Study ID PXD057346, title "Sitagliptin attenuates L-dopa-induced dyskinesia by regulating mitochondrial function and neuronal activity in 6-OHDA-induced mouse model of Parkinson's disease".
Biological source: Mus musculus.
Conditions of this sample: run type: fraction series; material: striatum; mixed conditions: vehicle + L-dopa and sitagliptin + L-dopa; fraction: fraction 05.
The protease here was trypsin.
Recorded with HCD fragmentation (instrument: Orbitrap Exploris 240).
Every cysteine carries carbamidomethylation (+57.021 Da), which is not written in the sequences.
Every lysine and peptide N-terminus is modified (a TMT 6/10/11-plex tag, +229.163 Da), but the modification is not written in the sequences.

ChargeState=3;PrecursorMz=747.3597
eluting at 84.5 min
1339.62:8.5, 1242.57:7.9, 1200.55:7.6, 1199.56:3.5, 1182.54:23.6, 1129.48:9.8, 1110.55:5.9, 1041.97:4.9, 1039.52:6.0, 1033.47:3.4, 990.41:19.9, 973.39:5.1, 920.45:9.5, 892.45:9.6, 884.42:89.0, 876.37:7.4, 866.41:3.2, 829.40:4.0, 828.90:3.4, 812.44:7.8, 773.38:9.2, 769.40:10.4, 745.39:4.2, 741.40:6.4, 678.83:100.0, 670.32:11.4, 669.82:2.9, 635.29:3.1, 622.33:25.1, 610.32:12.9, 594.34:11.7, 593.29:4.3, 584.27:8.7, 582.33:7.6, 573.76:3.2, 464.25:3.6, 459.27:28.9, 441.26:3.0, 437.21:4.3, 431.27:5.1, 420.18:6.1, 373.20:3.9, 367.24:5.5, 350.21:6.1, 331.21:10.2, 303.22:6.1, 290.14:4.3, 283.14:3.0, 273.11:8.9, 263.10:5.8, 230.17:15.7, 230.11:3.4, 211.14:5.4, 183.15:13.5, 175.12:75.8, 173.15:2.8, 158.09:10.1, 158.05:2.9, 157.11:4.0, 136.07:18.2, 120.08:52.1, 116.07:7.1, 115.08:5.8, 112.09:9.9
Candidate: TQYFDPLRNEYFFDR
Est. probability: 99%
Elemental formula: C102[13C]4H147N24[15N]O29
Precursor error: -14.6 ppm
Intensity explained: 83%
Bonds covered: 12 of 14
From protein: Potassium voltage-gated channel subfamily A member 4 (Kcna4, Q61423)
Organism: Mus musculus
Neutral mass: 2239.057 Da
Order not fixed by the main ion series: P6-L7, E10-Y11
Identified fragments:
112.09,imm. R-NH3
120.08,imm. F
136.07,imm. Y
157.11,y1-H2O
158.09,y1-NH3
175.12,y1
183.15,PL-CO internal
211.14,PL internal
230.17,tag ion
263.10,FD internal
273.11,y2-NH3
290.14,y2
303.22,a1
331.21,b1
367.24,PLR internal
420.18,y3-NH3
431.27,a2
437.21,y3
441.26,b2-H2O
459.27,b2
573.76,y8^2
584.27,y4
594.34,a3
610.32,PLRNE internal
622.33,b3
669.82,y10-H2O^2
670.32,y10-NH3^2
678.83,y10^2
741.40,a4
769.40,b4
773.38,PLRNEY internal
828.90,b11^2
829.40,b11^2 M+1
866.41,b5-H2O
876.37,y6
884.42,b5
973.39,y7-NH3
990.41,y7
1033.47,b14^2
1129.48,y8-NH3
1242.57,y9-NH3
1339.62,y10-NH3